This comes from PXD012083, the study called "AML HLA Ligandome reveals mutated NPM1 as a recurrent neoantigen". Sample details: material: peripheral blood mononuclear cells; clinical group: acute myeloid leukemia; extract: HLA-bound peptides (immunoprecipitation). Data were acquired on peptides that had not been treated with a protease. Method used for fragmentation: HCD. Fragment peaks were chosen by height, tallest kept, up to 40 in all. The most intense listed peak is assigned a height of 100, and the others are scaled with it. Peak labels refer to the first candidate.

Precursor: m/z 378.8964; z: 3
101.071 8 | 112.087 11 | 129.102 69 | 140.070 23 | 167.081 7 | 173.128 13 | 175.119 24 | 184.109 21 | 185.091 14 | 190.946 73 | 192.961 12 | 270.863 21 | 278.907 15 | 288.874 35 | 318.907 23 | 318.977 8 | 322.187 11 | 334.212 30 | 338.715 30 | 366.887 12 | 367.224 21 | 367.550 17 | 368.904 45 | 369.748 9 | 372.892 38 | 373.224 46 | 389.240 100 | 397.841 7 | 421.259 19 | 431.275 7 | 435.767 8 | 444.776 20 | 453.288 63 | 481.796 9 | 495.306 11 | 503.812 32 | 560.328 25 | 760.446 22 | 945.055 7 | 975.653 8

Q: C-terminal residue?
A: R, that is, arginine.

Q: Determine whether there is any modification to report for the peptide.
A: No modification to report.

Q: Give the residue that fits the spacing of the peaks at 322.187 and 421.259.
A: With a residue mass of 99.068, valine (V) matches the gap of 99.072.

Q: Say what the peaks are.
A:
y1 +R 175.119
y2 +F 322.187
y3 +V 421.259
y5++ +VR 338.715
y6++ +T 389.240
y7++ +K 453.288
y8++ +T 503.812
y4-NH3 560.328
y6-NH3 760.446
y7-NH3++ 444.776
a1 101.071
precursor-H2O+++ 372.892
precursor-NH3+++ 373.224
imm R-NH3 112.087

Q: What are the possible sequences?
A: QTKTVRVFR
Probability correct: 0.99

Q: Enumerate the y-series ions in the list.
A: y1, y2, y3, y5, y6, y7 and y8.

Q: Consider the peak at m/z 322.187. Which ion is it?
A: m/z 322.187, ion y2, the last 2 residues (FR), charge 1+.

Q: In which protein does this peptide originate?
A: SWI/SNF-related matrix-associated actin-dependent regulator of chromatin subfamily A member 5 (SMARCA5, O60264), residues 598 to 606.